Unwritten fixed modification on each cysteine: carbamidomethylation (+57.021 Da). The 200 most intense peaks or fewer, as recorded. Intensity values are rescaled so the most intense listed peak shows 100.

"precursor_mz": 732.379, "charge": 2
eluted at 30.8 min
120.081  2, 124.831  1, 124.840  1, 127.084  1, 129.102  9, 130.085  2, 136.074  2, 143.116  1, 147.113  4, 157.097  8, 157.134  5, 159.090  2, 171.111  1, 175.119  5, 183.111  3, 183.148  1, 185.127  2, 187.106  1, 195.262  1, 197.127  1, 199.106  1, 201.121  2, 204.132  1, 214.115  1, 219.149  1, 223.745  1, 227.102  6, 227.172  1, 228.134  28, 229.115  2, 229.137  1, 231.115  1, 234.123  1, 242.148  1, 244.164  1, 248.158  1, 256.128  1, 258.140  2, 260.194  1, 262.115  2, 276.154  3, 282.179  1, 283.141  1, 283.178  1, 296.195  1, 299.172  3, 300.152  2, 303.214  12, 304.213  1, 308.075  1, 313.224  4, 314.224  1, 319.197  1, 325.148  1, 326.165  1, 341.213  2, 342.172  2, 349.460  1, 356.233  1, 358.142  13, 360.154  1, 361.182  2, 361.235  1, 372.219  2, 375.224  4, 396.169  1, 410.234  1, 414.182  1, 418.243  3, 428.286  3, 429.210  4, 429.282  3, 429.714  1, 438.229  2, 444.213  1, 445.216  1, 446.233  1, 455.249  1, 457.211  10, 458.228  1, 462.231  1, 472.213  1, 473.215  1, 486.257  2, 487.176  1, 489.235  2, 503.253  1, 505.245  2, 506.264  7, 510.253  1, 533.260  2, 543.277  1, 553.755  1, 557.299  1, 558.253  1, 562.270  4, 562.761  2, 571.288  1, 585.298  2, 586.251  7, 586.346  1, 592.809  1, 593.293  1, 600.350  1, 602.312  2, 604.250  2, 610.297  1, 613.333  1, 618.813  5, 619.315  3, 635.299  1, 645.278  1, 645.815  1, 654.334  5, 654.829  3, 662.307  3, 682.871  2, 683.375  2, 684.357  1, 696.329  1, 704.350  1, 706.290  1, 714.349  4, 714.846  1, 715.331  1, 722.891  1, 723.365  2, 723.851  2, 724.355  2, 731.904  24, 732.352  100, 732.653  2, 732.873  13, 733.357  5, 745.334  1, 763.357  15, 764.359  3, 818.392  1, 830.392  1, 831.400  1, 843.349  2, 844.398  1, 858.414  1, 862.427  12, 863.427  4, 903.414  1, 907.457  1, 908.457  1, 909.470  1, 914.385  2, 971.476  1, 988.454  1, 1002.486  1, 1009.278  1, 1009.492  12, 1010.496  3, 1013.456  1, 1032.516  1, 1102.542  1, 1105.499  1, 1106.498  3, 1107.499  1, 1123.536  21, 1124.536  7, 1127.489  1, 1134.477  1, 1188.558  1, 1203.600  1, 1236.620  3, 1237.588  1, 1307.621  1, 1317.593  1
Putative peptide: GVAINFVTEDDKR (very high)
Calculated monoisotopic mass: 1462.7416 Da
Share of listed intensity explained: 40%
Cleavages seen: 11 of 12
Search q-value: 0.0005
Protein: Eukaryotic initiation factor 4A (PSYICH_LOCUS13145, A0A9P0GLY0)
Position in protein: 384-396
Precursor neutral mass: 1462.743 Da
Residues whose order the peaks leave open: G1-V2
Annotation: 228.134 (b3), 1123.536 (y9), 763.357 (y6), 303.214 (y2), 862.427 (y7), 1009.492 (y8), 129.102 (a2), 157.097 (b2), 1124.536 (y9 M+1), 618.813 (y10^2), 175.119 (y1), 654.334 (y11^2), 157.134 (int(AI-CO)), 562.270 (y9^2), 313.224 (a4), 863.427 (y7 M+1), 1010.496 (y8 M+1), 764.359 (y6 M+1), 183.111 (int(VT-H2O)), 662.307 (y5), 619.315 (y10^2 M+1), 418.243 (y3), 299.172 (int(AIN)), 1106.498 (y9-NH3), 1236.620 (y10), 120.081 (imm. F), 341.213 (b4), 723.365 (parent-H2O^2), 533.260 (y4), 438.229 (b5-NH3), 185.127 (int(AI)), 585.298 (b6-NH3), 505.245 (y8^2), 201.121 (int(VT)), 1107.499 (y9-NH3 M+1), 229.137 (b3 M+1), 553.755 (y9-NH3^2), 462.231 (int(NFVT)), 171.111 (int(VA)), 645.815 (y11-NH3^2), 314.224 (a4 M+1), 645.278 (y5-NH3), 610.297 (y10-NH3^2), 143.116 (int(VA-CO))

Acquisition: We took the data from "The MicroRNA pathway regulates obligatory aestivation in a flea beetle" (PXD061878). The material is from Psylliodes chrysocephalus. Experimental condition: material: whole body, adult females (pool of 4). Protein digestion was performed with trypsin. Mass spectrometer: Q Exactive. Fragmentation method: HCD.